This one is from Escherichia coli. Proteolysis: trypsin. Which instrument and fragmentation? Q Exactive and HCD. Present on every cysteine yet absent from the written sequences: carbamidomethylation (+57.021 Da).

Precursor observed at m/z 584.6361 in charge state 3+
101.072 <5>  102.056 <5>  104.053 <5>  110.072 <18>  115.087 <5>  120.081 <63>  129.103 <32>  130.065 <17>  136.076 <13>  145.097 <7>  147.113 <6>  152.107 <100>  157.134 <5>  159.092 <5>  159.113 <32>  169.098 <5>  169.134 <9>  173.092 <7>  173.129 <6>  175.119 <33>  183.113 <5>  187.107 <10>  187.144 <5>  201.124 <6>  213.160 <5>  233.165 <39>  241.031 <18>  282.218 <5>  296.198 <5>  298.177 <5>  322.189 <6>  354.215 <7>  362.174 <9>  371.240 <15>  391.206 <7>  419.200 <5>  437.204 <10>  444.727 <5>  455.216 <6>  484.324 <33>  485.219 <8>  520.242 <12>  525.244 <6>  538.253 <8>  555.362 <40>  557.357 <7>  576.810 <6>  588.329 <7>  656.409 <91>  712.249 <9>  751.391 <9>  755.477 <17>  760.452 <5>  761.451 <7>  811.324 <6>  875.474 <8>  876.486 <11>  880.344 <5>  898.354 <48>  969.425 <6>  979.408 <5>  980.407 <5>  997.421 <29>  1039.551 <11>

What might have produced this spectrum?
- SVSNHEEDVVTALK(cr)R (confidence 90%)

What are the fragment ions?
175.119 -> y1; 371.240 -> y2; 484.324 -> y3; 555.362 -> y4; 656.409 -> y5; 755.477 -> y6; 187.107 -> b2; 525.244 -> b5; 898.354 -> b8; 997.421 -> b9; 354.215 -> y2-NH3; 169.098 -> b2-H2O; 880.344 -> b8-H2O; 979.408 -> b9-H2O; 159.113 -> a2; 969.425 -> a9; 145.097 -> internal TA-CO; 173.092 -> internal TA; 173.129 -> internal VT-CO; 183.113 -> internal VT-H2O; 201.124 -> internal VT; 102.056 -> immonium E; 110.072 -> immonium H; 980.407 -> b9-H2O 13C